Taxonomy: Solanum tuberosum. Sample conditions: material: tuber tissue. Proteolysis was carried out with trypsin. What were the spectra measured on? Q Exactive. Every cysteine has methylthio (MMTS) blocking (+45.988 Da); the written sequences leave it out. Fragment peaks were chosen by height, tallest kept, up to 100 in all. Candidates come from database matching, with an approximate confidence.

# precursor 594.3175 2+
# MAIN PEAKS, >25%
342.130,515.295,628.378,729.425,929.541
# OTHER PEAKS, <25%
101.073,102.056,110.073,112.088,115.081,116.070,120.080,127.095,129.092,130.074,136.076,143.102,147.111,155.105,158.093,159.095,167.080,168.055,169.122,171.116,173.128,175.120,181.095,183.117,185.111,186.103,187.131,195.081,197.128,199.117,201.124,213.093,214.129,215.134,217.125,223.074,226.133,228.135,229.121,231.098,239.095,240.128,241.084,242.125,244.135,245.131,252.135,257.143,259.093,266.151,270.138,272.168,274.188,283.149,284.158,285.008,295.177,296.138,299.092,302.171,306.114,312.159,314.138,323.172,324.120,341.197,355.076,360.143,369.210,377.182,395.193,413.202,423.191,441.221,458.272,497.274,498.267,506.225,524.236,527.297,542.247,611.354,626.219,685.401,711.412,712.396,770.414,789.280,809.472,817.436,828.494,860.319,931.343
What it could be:
- EETVTLGPSVR (almost certain, 99%)
Modified residues: none
Molecular formula: C50H86N14O19
Share of listed intensity explained: 62%
Backbone bonds with an ion: 8 of 10
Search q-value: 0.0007
Observed mass: 1186.620 Da
Fragment assignments:
y1 175.120
y2 274.188
y4 458.272
y5 515.295
y6 628.378
y7 729.425
y8 828.494
y9 929.541
b2 259.093
b3 360.143
y1-NH3 158.093
y5-NH3 498.267
y6-NH3 611.354
y7-H2O 711.412
y7-NH3 712.396
b2-H2O 241.084
b3-H2O 342.130
b5-H2O 542.247
a1 102.056
a2 231.098
internal TV-CO 173.128
internal TV 201.124
internal TVT 302.171
imm R-NH3 112.088